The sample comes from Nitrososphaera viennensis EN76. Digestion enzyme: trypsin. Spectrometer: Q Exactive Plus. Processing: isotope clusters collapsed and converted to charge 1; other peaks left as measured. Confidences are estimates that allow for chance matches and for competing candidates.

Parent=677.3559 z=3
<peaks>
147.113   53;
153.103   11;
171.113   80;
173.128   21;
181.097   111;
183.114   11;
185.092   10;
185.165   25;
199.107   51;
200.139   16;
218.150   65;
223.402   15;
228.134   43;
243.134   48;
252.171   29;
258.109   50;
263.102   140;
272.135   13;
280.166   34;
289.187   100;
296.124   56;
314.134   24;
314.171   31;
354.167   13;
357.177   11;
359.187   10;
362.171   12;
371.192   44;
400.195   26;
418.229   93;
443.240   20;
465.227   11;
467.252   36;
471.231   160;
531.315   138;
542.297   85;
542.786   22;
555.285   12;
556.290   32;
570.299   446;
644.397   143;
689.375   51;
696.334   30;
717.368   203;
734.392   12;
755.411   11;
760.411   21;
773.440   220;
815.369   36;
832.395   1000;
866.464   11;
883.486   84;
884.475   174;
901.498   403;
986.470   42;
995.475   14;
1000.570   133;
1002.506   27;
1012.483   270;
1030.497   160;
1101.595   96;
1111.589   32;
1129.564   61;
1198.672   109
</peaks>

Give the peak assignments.
147.113 = y1 | 218.150 = y2 | 289.187 = y3 | 418.229 = y4 | 531.315 = y5 | 644.397 = y6 | 773.440 = y7 | 901.498 = y8 | 1000.570 = y9 | 1198.672 = y11 | 272.135 = b2 | 400.195 = b3 | 471.231 = b4 | 570.299 = b5 | 717.368 = b6 | 359.187 = b6^2 | 832.395 = b7 | 465.227 = b8^2 | 1030.497 = b9 | 1129.564 = b10 | 200.139 = y2-18 | 883.486 = y8-18 | 884.475 = y8-17 | 815.369 = b7-17 | 1012.483 = b9-18 | 689.375 = a6 | 1002.506 = a9 | 171.113 = internal AV | 181.097 = internal PT-18 | 199.107 = internal PT | 228.134 = internal VQ | 243.134 = internal EL | 258.109 = internal QE | 263.102 = internal FD | 296.124 = internal DPT-18 | 314.134 = internal DPT | 314.171 = internal LEA | 357.177 = internal VQE | 362.171 = internal VFD | 371.192 = internal QEL

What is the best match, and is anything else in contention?
RDQAVFDPTVQELLEAAK
Assignment confidence: near certain

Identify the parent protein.
Signal recognition particle 19 kDa protein (srp19, A0A060HI10), residues 28 to 45.